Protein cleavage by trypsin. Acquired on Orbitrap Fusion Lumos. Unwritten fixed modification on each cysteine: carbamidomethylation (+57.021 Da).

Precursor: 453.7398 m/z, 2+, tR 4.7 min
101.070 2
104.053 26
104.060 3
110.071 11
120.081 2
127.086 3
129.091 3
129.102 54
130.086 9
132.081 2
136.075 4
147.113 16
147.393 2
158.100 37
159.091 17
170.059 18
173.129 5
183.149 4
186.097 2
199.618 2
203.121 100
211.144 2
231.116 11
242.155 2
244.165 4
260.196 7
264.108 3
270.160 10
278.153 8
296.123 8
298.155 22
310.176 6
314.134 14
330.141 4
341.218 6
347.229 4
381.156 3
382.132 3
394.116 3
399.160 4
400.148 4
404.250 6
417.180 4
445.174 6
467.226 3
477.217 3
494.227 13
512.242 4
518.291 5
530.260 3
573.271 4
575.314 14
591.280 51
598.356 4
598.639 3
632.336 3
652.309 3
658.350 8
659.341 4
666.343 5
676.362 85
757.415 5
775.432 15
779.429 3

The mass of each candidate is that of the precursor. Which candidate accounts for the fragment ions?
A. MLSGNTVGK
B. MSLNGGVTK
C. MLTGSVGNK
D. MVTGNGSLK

Selected: D, MVTGNGSLK.

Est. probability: 99%
Ions assigned:
104.053	immonium M
129.102	y1-H2O
130.086	y1-NH3
147.113	y1
203.121	a2
231.116	b2
260.196	y2
330.141	int TGNG
347.229	y3
404.250	y4
518.291	y5
575.314	y6
658.350	y7-H2O
659.341	y7-NH3
676.362	y7
757.415	y8-H2O
775.432	y8